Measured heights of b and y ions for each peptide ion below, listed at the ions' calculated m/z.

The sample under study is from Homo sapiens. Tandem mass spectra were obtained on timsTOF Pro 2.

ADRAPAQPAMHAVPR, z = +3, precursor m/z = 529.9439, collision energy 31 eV
355.6826, 72 b7²⁺
355.6920, 43 y6²⁺
391.2105, 37 y7²⁺
414.2096, 58 b4
439.7276, 57 b9²⁺
442.2773, 46 y4
579.3362, 100 y5
582.2994, 11 b6
701.3802, 54 y13²⁺
710.3580, 35 b7
710.3766, 13 y6
781.4138, 39 y7
807.4108, 52 b8
878.4479, 33 b9
878.4665, 26 y8

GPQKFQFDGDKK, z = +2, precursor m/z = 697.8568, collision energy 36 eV
275.2078, 54 y2
283.1401, 41 b3
411.2350, 38 b4
447.2562, 71 y4
558.3035, 37 b5
562.2831, 21 y5
686.3621, 29 b6
709.3515, 43 y6
837.4101, 100 y7
984.4785, 35 y8
1005.4789, 28 b9
1112.5735, 38 y9
1120.5059, 23 b10
1240.6321, 29 y10
1248.6007, 17 b11

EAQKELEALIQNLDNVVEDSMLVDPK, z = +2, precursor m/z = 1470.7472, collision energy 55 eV
359.1925, 58 y3
1012.5309, 100 b9
1033.4871, 90 y9
1460.6937, 55 y13
1573.7778, 70 y14

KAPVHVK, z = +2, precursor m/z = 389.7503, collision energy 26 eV
246.1812, 38 y2
383.2401, 100 y3
482.3085, 14 y4
533.3195, 15 b5
579.3613, 6 y5
632.3879, 18 b6
650.3984, 35 y6

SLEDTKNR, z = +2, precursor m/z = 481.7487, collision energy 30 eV
201.1234, 13 b2
289.1619, 10 y2
417.2568, 29 y3
445.1929, 4 b4
518.3045, 91 y4
633.3315, 78 y5
762.3741, 100 y6
788.3785, 12 b7
875.4581, 4 y7

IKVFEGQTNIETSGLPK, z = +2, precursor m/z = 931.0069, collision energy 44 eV
242.1863, 56 b2
244.1656, 53 y2
341.2547, 52 b3
357.2496, 37 y3
414.2711, 100 y4
488.3231, 54 b4
501.3031, 71 y5
602.3508, 25 y6
617.3657, 70 b5
674.3872, 42 b6
731.3934, 27 y7
802.4457, 11 b7
958.5204, 52 y9
1017.5364, 70 b9
1059.5681, 31 y10
1187.6266, 14 y11
1244.6481, 64 y12
1259.6631, 11 b11
1360.7107, 11 b12
1373.6907, 42 y13
1447.7427, 43 b13
1520.7592, 24 y14
1617.8483, 12 b15
1619.8275, 68 y15

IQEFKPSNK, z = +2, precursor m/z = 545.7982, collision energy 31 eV
242.1499, 24 b2
261.1557, 15 y2
348.1877, 14 y3
371.1925, 56 b3
445.2405, 100 y4
518.2609, 31 b4
573.3355, 31 y5
646.3559, 4 b5
720.4039, 21 y6
743.4086, 5 b6
849.4465, 99 y7
944.4836, 14 b8
977.5051, 20 y8

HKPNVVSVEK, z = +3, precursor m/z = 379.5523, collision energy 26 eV
239.1321, 56 b4²⁺
266.1612, 35 b2
276.1554, 49 y2
338.2005, 100 b6²⁺
363.2139, 43 b3
462.2558, 54 y4
500.2953, 25 y9²⁺
561.3243, 22 y5
576.3253, 58 b5
660.3926, 56 y6
762.4257, 61 b7